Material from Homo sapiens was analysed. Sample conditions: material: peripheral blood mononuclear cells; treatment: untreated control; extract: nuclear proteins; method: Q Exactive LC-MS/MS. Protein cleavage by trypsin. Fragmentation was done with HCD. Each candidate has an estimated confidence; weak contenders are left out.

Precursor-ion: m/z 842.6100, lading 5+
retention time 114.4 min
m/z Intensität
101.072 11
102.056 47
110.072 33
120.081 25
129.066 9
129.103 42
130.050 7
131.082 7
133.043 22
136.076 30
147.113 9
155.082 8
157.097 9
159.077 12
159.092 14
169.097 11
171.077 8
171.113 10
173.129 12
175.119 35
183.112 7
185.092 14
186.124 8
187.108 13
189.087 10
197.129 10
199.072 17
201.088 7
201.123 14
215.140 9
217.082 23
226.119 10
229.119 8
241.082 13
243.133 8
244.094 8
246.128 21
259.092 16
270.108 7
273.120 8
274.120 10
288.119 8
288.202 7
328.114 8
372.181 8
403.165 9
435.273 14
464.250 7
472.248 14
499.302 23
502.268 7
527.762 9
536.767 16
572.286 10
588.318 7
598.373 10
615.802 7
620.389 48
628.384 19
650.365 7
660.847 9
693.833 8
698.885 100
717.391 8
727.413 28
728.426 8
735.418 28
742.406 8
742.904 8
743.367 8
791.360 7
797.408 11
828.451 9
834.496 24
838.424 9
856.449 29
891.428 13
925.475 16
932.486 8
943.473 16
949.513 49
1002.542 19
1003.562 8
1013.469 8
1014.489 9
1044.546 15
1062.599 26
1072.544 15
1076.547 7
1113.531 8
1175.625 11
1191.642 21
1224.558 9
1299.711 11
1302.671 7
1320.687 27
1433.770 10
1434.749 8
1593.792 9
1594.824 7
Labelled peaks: [(175.119, "y1 +R"), (288.202, "y2 +I"), (435.273, "y3 +F"), (620.389, "y5 +GK"), (735.418, "y6 +D"), (834.496, "y7 +V"), (949.513, "y8 +D"), (1062.599, "y9 +I"), (1191.642, "y10 +E"), (1320.687, "y11 +E"), (660.847, "y11(2+)"), (1433.770, "y12 +I"), (717.391, "y12(2+)"), (1593.792, "y13 +C(cam)"), (797.408, "y13(2+)"), (499.302, "b4"), (598.373, "b5 +V"), (727.413, "b6 +E"), (856.449, "b7 +E"), (943.473, "b8 +S"), (472.248, "b8(2+)"), (1072.544, "b9 +E"), (536.767, "b9(2+)"), (572.286, "b10(2+) +A"), (615.802, "b11(2+) +S"), (932.486, "y8-NH3"), (1302.671, "y11-H2O"), (838.424, "y14-NH3(2+)"), (925.475, "b8-H2O"), (527.762, "b9-H2O(2+)"), (693.833, "b13-H2O(2+)"), (743.367, "b14-H2O(2+)"), (1113.531, "b22-H2O(2+)"), (131.082, "internal AS-CO"), (159.077, "internal AS"), (169.097, "internal SV-H2O"), (173.129, "internal SI-CO"), (183.112, "internal SI-H2O"), (186.124, "internal GK"), (187.108, "internal SV"), (189.087, "internal ES-CO"), (199.072, "internal ES-H2O"), (201.088, "internal EA"), (201.123, "internal SI"), (215.140, "internal IE-CO"), (217.082, "internal ES"), (229.119, "internal VE"), (241.082, "internal EE-H2O"), (243.133, "internal IE"), (259.092, "internal EE"), (270.108, "internal SEA-H2O"), (288.119, "internal SEA"), (372.181, "internal IEE"), (403.165, "internal C(cam)IE"), (102.056, "Imm-E"), (110.072, "Imm-H"), (120.081, "Imm-F"), (133.043, "Imm-C(cam)")]
Shortlist:
* KRVDVEESEASSSVSISHSASATGN(deam)VC(cam)IEEIDVDGKFIR (prob. 0.95)
Modifications: deamidation on N25 and carbamidomethylation on C27 | Chemical formula: C175H286N50O68S | Error: -1.0 ppm | Cleavages seen: 20 of 38 | Neutral mass: 4208.014 Da | Order not fixed by the main ion series: K1-D4, S12-V26, G35-K36